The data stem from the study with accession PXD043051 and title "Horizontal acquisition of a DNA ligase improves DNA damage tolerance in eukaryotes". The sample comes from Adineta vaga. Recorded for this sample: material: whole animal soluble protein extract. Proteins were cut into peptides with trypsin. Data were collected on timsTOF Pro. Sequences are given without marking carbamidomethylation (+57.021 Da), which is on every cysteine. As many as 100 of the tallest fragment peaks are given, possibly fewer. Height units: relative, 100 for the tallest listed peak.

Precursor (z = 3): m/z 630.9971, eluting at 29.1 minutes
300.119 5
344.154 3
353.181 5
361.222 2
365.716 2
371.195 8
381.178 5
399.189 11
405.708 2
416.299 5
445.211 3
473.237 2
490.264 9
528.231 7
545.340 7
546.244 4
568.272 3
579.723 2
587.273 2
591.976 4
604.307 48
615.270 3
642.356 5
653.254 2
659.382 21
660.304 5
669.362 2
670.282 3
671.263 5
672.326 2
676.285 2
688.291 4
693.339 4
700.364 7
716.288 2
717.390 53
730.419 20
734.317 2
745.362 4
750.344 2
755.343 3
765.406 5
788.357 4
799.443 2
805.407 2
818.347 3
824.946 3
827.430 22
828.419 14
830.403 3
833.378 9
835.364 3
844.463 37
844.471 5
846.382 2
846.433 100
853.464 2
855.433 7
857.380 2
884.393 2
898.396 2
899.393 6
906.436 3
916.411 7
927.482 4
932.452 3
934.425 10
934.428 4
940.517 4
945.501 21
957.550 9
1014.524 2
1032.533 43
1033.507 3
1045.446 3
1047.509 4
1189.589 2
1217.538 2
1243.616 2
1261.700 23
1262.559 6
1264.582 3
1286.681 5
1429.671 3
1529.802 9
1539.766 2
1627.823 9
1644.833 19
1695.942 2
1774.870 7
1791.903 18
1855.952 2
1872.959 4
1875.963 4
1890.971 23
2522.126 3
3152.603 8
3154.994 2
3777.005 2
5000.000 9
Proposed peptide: VFDKDGNGTINANELKR
ID confidence: secure, 99%
Modified residues: none; Chemical formula: C80H131N25O28; Theoretical neutral mass: 1889.9595 Da; Precursor mass error: +5.2 ppm; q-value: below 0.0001; Measured neutral mass: 1889.969 Da; Residues the ladder does not order: G6-G8, L15-R17
Marked peaks: 844.463 is y(7); 1890.971 is p; 827.430 is y(7)-NH3; 659.382 is y(5); 730.419 is y(6); 1644.833 is y(15); 1791.903 is y(16); 957.550 is y(8); 1529.802 is y(14); 833.378 is b(8); 490.264 is b(4); 545.340 is y(4); 916.411 is b(9)-H2O; 1774.870 is y(16)-NH3; 642.356 is y(5)-NH3; 765.406 is y(14)++; 1286.681 is y(12); 416.299 is y(3); 1047.509 is b(10); 934.428 is b(9); 940.517 is y(8)-NH3; 906.436 is a(9); 365.716 is y(6)++; 473.237 is b(4)-NH3